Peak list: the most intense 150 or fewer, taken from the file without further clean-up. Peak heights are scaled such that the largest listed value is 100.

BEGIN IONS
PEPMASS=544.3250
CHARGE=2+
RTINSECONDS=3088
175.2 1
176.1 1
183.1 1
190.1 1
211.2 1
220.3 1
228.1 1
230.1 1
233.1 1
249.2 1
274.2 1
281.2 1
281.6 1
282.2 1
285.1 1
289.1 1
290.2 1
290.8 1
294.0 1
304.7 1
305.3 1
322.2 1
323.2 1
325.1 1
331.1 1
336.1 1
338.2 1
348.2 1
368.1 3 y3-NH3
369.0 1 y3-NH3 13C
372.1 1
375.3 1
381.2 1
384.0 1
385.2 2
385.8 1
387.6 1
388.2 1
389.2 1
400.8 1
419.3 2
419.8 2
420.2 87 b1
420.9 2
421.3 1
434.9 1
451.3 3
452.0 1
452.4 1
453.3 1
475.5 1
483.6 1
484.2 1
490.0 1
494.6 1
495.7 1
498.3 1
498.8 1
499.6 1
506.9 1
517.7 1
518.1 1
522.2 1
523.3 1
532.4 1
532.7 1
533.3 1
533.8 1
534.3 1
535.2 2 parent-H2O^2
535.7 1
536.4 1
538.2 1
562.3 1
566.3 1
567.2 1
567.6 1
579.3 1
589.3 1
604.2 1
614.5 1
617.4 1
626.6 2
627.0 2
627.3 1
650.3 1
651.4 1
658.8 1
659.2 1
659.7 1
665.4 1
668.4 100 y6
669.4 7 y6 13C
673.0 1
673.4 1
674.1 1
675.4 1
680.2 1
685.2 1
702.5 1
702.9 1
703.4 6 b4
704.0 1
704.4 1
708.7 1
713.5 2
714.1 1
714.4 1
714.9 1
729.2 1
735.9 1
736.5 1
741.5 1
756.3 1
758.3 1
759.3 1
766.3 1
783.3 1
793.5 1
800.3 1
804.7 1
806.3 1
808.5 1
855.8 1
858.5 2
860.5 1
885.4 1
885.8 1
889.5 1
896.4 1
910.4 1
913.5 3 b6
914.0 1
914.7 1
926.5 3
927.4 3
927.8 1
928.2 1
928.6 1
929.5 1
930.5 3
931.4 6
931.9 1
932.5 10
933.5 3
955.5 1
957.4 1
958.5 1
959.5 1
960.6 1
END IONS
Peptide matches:
#1 (+304.21)-DPSVPLR (very high)
Elemental formula: C42[13C]7H83N11[15N]2O14 | Calculated monoisotopic mass: 1086.6358 Da | Error: -0.3 ppm | Intensity explained: 68% | Bonds covered: 3 of 6 | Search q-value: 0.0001 | Source protein: methylmalonate-semialdehyde dehydrogenase (CoA acylating) (KY5_7614, A0A291QM61) | Observed mass: 1086.635 Da | Residues the ladder does not order: P2-V4, P5-L6

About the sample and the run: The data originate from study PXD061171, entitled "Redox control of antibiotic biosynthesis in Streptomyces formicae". Organism of origin: Streptomyces formicae. The sample: material: whole-cell biomass; medium: SFM agar; time: 5 days growth. The proteins had been digested by trypsin. Measured on Orbitrap Eclipse (CID). Expect fragment mass errors of up to 0.5 m/z.